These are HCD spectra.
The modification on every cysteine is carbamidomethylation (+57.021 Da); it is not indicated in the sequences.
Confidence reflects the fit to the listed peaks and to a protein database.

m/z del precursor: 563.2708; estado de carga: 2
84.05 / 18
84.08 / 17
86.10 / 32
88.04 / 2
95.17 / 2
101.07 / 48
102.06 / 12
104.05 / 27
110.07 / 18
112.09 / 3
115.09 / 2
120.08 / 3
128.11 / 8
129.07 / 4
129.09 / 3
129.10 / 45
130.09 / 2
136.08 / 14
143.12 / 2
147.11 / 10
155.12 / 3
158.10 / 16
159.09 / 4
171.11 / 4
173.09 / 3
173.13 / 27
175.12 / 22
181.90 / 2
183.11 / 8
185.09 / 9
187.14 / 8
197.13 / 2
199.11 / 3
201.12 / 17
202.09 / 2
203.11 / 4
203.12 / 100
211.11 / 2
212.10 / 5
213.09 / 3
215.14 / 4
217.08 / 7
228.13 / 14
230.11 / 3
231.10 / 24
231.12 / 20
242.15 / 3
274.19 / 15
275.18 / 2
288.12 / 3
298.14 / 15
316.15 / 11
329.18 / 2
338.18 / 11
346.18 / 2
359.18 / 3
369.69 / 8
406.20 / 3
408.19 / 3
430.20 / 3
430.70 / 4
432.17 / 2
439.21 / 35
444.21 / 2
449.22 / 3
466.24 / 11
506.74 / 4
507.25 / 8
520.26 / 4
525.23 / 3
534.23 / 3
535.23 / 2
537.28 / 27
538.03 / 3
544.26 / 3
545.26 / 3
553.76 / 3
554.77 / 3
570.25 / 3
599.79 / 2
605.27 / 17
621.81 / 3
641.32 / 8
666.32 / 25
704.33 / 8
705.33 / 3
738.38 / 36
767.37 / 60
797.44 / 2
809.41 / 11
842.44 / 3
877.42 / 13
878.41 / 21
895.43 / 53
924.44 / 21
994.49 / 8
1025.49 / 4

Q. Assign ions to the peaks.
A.
175.12 y1
338.18 y2
466.24 y3
537.28 y4
666.32 y5
767.37 y6
895.43 y7
994.49 y8
231.12 b2
359.18 b3
520.26 y4-NH3
877.42 y7-H2O
878.41 y7-NH3
439.21 y7-H2O^2
203.12 a2
212.10 internal QT-H2O
213.09 internal TE-H2O
228.13 internal VQ
230.11 internal QT
231.10 internal TE
84.05 E-H2O immonium
101.07 Q immonium
102.06 E immonium
104.05 M immonium
112.09 R-NH3 immonium
136.08 Y immonium

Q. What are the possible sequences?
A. MVQTEAQYR - confident

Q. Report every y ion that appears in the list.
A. y1, y2, y3, y4, y5, y6, y7 and y8.

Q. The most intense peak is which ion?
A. Peak at m/z 203.12, assigned a2: the first 2 residues (MV), charge 1+, minus CO.